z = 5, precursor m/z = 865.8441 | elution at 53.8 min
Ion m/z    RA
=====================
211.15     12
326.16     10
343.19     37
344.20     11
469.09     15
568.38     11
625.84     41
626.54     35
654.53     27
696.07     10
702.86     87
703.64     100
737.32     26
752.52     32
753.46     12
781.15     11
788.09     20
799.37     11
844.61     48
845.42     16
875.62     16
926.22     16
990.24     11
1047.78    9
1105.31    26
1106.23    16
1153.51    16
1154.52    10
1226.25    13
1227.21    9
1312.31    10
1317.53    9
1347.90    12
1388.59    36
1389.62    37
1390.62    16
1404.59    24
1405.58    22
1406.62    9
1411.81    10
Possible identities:
- RLQAVHLEGEKEIAIYQDDLEGDAQVPGPPTGVHASEISR (98%)
Chemical formula: C187H298N54O64
Monoisotopic mass: 4324.1724 Da
Mass error: +2.7 ppm
Bond coverage: 17 of 39
Protein match: Myomesin-2 (MYOM2, P54296)
Protein positions: 485-524
Organism: Homo sapiens
Measured neutral mass: 4324.184 Da
Assigned peaks: 799.37 [y7]; 1153.51 [y11]; 625.84 [y12²⁺]; 654.53 [y13²⁺]; 1404.59 [y14]; 702.86 [y14²⁺]; 469.09 [b4]; 568.38 [b5]; 696.07 [b12²⁺]; 788.09 [b14²⁺]; 844.61 [b15²⁺]; 926.22 [b16²⁺]; 990.24 [b17²⁺]; 1047.78 [b18²⁺]; 1105.31 [b19²⁺]; 1226.25 [b21²⁺]; 1312.31 [b23²⁺]; 1347.90 [b24²⁺]; 781.15 [y7-H2O]; 752.52 [b13²⁺ or y15²⁺]; 1411.81 [y27²⁺ or b25²⁺]; 1154.52 [y11+i]; 1405.58 [y14+i]

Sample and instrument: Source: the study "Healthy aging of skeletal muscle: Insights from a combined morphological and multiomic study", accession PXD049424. Species: Homo sapiens. Label-free proteomic profiling of healthy human skeletal muscle biopsies from two groups, to describe molecular differences in muscle under physiological conditions. The proteomes of the two groups were compared as part of a combined morphological, transcriptomic and proteomic study. Experimental condition: material: skeletal muscle biopsy; clinical group: healthy (no neuromuscular disorder); extract: whole tissue protein lysate, tryptic digest. The peptides result from digestion with trypsin. How were the spectra acquired? On Orbitrap Fusion Lumos, using HCD. Fragment m/z values are accurate only to about 0.5.